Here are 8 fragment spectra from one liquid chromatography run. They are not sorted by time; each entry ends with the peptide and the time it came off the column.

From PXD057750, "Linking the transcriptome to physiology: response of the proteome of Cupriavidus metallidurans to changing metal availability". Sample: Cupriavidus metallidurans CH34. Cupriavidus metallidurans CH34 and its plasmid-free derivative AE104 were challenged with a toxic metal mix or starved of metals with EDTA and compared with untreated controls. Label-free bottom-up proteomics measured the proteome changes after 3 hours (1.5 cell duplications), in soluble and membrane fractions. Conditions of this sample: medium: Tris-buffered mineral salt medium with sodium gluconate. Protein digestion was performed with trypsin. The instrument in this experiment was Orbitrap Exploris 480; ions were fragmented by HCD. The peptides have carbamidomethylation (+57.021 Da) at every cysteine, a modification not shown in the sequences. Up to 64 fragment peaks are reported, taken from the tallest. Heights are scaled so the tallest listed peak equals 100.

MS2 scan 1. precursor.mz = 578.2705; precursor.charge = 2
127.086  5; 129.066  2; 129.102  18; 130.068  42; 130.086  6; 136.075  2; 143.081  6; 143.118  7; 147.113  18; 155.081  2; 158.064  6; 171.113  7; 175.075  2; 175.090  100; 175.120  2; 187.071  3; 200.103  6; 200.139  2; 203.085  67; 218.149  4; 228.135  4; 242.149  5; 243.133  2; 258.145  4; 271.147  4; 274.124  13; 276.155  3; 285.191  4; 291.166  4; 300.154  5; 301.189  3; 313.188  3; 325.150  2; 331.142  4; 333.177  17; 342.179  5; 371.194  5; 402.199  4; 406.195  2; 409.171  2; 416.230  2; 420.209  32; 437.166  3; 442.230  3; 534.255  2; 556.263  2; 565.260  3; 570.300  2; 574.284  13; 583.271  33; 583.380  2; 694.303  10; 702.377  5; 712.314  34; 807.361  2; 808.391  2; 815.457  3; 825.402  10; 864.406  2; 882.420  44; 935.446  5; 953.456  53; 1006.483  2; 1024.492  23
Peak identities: y1 +K at 147.113; y2 +E at 276.155; y3 +G at 333.177; y4 +S at 420.209; y5 +Y at 583.271; y6 +E at 712.314; y7 +L at 825.402; y8 +G at 882.420; y9 +A at 953.456; y10 +A at 1024.492; b2 +MA at 203.085; b3 +A at 274.124; b4 +G at 331.142; y1-H2O at 129.102; y1-NH3 at 130.086; y2-H2O at 258.145; y4-H2O at 402.199; y5-H2O at 565.260; y6-H2O at 694.303; y8-H2O at 864.406; y9-H2O at 935.446; y10-H2O at 1006.483; a2 at 175.090; int AG at 129.066; int AA at 143.081; int GL-CO at 143.118; int GL at 171.113; int GE at 187.071; int AAG at 200.103; int AGL at 242.149; int LE at 243.133; int GLE at 300.154; int AAGL at 313.188; int AGLE at 371.194; int LEY at 406.195; int EYSG at 437.166; imm(Y) at 136.075
Sequence: MAAGLEYSGEK, high, 99%
Retention time: 37.1 min

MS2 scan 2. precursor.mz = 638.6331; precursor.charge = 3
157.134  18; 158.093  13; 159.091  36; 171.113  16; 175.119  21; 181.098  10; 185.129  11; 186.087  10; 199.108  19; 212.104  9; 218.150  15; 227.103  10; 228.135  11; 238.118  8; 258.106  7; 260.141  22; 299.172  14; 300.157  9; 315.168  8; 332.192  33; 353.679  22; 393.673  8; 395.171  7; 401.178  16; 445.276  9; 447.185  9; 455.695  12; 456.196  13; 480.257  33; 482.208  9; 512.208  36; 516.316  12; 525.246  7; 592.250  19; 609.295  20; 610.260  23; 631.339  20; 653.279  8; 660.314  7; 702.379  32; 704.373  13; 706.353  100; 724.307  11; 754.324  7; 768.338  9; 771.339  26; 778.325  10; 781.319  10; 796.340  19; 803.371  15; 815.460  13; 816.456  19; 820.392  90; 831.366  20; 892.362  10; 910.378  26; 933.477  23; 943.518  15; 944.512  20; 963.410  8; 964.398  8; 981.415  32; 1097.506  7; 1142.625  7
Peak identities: y1 +R at 175.119; y4 +YAA at 480.257; y5 +E at 609.295; y6 +P at 706.353; y6^2+ at 353.679; y7 +N at 820.392; y8 +I at 933.477; b2 +EQ at 258.106; b3 +H at 395.171; b6 +GSA at 610.260; b7 +W at 796.340; b8 +N at 910.378; b8^2+ at 455.695; b9 +A at 981.415; y1-NH3 at 158.093; y7-NH3 at 803.371; b6-H2O at 592.250; b7-H2O at 778.325; b8-H2O at 892.362; b8-NH3^2+ at 447.185; b9-H2O at 963.410; b9-NH3 at 964.398; b9-H2O^2+ at 482.208; a7 at 768.338; int AI-CO at 157.134; int AI at 185.129; int NA at 186.087; int PE-CO at 199.108; int NP at 212.104; int PE at 227.103; int IN at 228.135; int NAI at 299.172; imm(W) at 159.091; b8^2+ M+1 at 456.196
Sequence: EQHGSAWNAINPEYAAR, high, 99%
Retention time: 62.5 min

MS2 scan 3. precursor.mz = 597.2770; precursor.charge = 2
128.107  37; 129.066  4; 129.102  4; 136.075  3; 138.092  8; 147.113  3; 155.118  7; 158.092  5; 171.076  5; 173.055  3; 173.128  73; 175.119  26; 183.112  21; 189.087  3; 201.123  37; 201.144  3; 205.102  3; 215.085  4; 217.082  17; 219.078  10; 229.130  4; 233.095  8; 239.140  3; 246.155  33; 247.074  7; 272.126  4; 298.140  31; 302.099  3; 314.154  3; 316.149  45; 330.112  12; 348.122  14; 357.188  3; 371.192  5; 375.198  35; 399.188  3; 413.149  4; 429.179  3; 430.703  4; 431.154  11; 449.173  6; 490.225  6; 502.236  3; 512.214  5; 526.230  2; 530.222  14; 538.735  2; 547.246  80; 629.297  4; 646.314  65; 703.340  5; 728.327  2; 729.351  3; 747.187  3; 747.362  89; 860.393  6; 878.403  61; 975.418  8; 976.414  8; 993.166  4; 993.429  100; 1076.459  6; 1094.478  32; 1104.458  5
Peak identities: y1 +R at 175.119; y2 +A at 246.155; y3 +E at 375.198; y4 +D at 490.225; y5 +G at 547.246; y6 +V at 646.314; y7 +T at 747.362; y8 +M at 878.403; y9 +D at 993.429; y10 +T at 1094.478; b2 +VT at 201.123; b3 +D at 316.149; y1-NH3 at 158.092; y2-NH3 at 229.130; y3-H2O at 357.188; y7-H2O at 729.351; y8-H2O at 860.393; y8-H2O^2+ at 430.703; y9-H2O at 975.418; y10-H2O at 1076.459; y10-H2O^2+ at 538.735; b2-H2O at 183.112; b3-H2O at 298.140; b4-H2O at 429.179; b5-H2O at 530.222; b6-H2O at 629.297; a2 at 173.128; int GD at 173.055; int TD-CO at 189.087; int MT-CO at 205.102; int MT-H2O at 215.085; int TD at 217.082; int DM-CO at 219.078; int MT at 233.095; int DM at 247.074; int VGD at 272.126; int GDE at 302.099; int TDM-H2O at 330.112; int TDM at 348.122; int TDMT at 449.173; y9-H2O M+1 at 976.414
Sequence: VTDMTVGDEAR, high, 99%
Retention time: 30.3 min

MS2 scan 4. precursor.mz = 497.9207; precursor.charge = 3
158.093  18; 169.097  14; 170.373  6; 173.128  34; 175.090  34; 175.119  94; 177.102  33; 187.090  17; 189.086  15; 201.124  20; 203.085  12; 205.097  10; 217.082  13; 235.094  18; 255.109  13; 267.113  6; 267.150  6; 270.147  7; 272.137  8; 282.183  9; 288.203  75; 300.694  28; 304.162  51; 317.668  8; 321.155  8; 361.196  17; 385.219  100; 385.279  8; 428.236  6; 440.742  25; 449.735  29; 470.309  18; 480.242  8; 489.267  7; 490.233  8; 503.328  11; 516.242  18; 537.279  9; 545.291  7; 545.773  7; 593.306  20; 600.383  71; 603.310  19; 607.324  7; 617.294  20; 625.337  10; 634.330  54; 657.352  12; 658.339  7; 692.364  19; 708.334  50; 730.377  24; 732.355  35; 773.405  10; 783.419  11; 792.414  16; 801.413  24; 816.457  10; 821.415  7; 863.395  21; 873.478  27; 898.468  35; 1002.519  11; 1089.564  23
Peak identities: y1 +R at 175.119; y4 +SLK at 503.328; y5 +P at 600.383; y5^2+ at 300.694; y7 +TD at 816.457; y8 +G at 873.478; y9 +E at 1002.519; b2 +MA at 203.085; b5 +SLS at 490.233; y1-NH3 at 158.093; y8-H2O^2+ at 428.236; y11-NH3^2+ at 593.306; a2 at 175.090
Sequence: MASLSEGTDPSLKR, high, 99%
Retention time: 39.9 min

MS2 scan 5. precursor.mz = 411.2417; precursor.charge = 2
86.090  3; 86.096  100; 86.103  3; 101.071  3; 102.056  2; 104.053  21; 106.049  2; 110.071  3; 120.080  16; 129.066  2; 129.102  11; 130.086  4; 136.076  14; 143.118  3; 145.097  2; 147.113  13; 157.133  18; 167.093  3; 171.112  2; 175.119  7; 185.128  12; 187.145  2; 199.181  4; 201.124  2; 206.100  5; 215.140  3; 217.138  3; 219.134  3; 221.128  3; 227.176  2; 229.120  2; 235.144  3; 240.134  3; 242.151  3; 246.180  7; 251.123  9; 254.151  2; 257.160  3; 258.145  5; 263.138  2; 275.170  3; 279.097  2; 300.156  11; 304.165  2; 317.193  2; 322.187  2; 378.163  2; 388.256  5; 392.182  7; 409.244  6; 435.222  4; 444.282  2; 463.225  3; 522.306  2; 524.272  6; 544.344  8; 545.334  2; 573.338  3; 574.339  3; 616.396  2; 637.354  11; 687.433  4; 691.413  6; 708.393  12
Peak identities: y1 +K at 147.113; y2 +V at 246.180; y3 +Y at 409.244; y4 +D at 524.272; y5 +L at 637.354; y6 +A at 708.393; b2 +LA at 185.128; y1-H2O at 129.102; y1-NH3 at 130.086; a2 at 157.133; int LD-CO at 201.124; int LD at 229.120; int YV-CO at 235.144; int YV at 263.138; int DY at 279.097; int ALD at 300.156; int DYV at 378.163; int LDY at 392.182; imm(L/I) at 86.096; imm(Y) at 136.076
Sequence: LALDYVK, high, 99%
Retention time: 58.7 min

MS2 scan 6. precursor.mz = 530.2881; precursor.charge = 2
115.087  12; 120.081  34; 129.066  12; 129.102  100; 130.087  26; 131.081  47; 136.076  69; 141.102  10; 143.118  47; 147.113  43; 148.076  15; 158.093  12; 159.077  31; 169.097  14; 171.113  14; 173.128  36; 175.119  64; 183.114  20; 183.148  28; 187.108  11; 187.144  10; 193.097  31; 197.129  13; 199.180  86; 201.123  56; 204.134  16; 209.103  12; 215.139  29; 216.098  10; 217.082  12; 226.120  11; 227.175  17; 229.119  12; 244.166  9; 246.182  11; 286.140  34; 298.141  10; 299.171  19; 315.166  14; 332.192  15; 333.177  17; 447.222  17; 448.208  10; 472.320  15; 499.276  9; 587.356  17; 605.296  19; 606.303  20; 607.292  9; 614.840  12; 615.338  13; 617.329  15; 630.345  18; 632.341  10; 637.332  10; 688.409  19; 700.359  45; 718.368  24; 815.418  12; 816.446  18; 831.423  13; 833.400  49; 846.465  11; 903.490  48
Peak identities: y1 +K at 147.113; y3 +NA at 332.192; y4 +D at 447.222; y6 +GI at 617.329; y7 +T at 718.368; y8 +D at 833.400; b2 +LI at 227.175; y1-H2O at 129.102; y1-NH3 at 130.087; y2-NH3 at 201.123; y3-NH3 at 315.166; y7-H2O at 700.359; a2 at 199.180; int GID at 286.140
Sequence: LIDTGIDNAK, high, 99%
Retention time: 39.3 min

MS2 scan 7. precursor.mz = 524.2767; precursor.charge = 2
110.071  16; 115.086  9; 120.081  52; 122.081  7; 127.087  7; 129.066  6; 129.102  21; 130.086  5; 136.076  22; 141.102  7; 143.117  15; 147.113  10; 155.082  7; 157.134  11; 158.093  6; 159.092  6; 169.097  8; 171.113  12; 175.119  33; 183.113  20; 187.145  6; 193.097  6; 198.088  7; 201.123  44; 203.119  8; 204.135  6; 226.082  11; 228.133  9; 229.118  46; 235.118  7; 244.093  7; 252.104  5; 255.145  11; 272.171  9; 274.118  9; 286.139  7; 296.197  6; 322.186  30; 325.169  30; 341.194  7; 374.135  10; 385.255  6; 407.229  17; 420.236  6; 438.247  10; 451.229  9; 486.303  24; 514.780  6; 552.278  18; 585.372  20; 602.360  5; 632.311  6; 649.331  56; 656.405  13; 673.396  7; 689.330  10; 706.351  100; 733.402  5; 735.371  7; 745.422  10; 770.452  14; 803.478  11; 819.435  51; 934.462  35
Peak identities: y1 +R at 175.119; y2 +F at 322.186; y3 +E at 451.229; y4 +T at 552.278; y5 +P at 649.331; y5^2+ at 325.169; y6 +G at 706.351; y7 +L at 819.435; y8 +D at 934.462; b2 +LD at 229.118; y1-NH3 at 158.093; y6-NH3 at 689.330; a2 at 201.123; int GP-CO at 127.087; int LG-CO at 143.117; int GP at 155.082; int LG at 171.113; int DLG at 286.139; imm(F) at 120.081
Sequence: LDLGPTEFR, high, 99%
Likely co-fragmented peptide: QDFAVTLPR, charge 2, m/z 523.79; its peaks: b2 at 244.093; y2 at 272.171; y3 at 385.255; y4 at 486.303; y5 at 585.372; y6 at 656.405; y7 at 803.478
Retention time: 74.1 min

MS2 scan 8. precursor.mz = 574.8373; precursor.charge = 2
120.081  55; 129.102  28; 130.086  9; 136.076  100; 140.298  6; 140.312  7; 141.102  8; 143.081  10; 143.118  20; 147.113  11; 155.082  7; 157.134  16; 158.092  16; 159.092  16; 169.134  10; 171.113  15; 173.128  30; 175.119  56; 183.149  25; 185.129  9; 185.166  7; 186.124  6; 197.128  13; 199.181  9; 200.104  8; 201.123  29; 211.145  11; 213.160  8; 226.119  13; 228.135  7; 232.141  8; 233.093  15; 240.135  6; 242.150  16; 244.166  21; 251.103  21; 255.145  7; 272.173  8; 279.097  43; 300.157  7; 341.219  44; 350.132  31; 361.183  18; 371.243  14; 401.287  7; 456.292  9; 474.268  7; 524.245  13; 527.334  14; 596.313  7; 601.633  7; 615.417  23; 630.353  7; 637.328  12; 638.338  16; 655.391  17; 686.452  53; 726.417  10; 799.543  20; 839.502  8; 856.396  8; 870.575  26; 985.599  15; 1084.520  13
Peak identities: y1 +R at 175.119; y3 +LI at 401.287; y5 +TL at 615.417; y6 +A at 686.452; y7 +L at 799.543; y8 +A at 870.575; y9 +D at 985.599; b2 +YD at 279.097; b3 +A at 350.132; y1-NH3 at 158.092; a2 at 251.103; int DAL at 300.157; imm(Y) at 136.076
Sequence: YDALATLLIR, high, 99%
Likely co-fragmented peptide: AVAFM[+15.9949]MDDALLYGER, charge 3, m/z 573.27; its peaks: b2 at 171.113; b3 at 242.150; y3 at 361.183; y4 at 524.245; y5 at 637.328
Retention time: 117.5 min